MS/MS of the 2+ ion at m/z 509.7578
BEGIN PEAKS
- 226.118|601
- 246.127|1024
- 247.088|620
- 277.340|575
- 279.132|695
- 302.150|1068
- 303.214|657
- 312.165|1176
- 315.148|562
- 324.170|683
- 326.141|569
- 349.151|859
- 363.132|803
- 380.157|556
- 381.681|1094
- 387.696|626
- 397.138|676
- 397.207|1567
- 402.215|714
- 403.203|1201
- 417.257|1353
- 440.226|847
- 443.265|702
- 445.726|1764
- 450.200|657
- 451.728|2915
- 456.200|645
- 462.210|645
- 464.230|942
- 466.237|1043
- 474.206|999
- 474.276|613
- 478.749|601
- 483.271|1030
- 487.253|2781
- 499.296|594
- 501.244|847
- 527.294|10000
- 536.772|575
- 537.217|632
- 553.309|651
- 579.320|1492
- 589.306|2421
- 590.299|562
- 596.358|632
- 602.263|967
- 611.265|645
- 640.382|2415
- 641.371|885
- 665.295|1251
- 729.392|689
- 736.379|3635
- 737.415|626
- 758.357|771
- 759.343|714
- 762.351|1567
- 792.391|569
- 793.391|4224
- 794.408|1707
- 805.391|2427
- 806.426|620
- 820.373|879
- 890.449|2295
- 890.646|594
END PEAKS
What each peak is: none made
Assignment: no confident match
Measured neutral mass: 1017.501 Da

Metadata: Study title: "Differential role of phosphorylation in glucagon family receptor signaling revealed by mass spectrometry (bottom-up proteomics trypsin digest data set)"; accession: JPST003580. Sample species: Homo sapiens. Sample conditions: strain: FreeStyle 293-F; material: cells; treatment: glucagon (1-29); dose: 1 µM; time: 10 min. Proteolysis: trypsin.